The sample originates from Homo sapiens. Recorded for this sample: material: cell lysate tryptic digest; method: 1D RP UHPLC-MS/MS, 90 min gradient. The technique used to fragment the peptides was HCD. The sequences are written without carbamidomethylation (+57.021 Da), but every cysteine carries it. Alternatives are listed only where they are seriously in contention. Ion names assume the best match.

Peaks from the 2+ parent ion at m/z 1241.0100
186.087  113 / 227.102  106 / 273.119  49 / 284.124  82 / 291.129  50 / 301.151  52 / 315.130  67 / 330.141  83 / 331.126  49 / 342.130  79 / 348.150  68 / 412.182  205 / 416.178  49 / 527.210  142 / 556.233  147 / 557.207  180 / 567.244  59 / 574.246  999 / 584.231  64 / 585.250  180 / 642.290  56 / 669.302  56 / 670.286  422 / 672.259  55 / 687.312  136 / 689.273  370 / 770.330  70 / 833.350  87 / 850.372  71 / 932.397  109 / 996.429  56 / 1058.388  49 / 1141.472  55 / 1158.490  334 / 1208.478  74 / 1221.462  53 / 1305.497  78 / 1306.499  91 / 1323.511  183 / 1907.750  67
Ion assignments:
291.129,y3
348.150,y4
574.246,y6
689.273,y7
932.397,y10
1158.490,y12
687.312,b6
850.372,b7
1208.478,b10
1323.511,b11
1907.750,b17
273.119,y3-H2O
330.141,y4-H2O
331.126,y4-NH3
556.233,y6-H2O
770.330,y8-H2O
1141.472,y12-NH3
669.302,b6-H2O
670.286,b6-NH3
833.350,b7-NH3
1305.497,b11-H2O
186.087,internal-GQ
227.102,internal-PE
284.124,internal-PEG
315.130,internal-AEN
342.130,internal-EDP
412.182,internal-PEGQ
585.250,internal-PEGSVD
1306.499,b11-H2O 13C
Rank 1: QMAENIYNDEDPEGSVDPEGQGS
Chance of being right: 90%
Modified residues: none
Theoretical neutral mass: 2479.9922 Da
Explained intensity: 85%
Source protein: Histone-binding protein RBBP4 (RBBP4, Q09028)
Species: Homo sapiens
Precursor neutral mass: 2480.005 Da